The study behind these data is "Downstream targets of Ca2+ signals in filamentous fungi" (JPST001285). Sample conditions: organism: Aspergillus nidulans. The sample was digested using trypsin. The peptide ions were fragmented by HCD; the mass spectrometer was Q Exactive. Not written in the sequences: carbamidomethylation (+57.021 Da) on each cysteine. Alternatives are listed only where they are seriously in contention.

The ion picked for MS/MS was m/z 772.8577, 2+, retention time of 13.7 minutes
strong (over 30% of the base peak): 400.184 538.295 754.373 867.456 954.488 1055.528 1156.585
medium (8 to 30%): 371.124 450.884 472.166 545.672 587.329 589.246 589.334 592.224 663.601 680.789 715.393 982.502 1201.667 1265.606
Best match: SGDETTSLTDYVTR (strong, 90%)
Molecular formula: C63H101N17O28
Monoisotopic mass: 1543.7002 Da
Precursor error: +0.4 ppm
Intensity explained: 63%
Neutral mass: 1543.701 Da
Peak annotations: 538.295: y4, 754.373: y6, 867.456: y7, 954.488: y8, 1055.528: y9, 1156.585: y10, 371.124: b4-18, 472.166: b5-18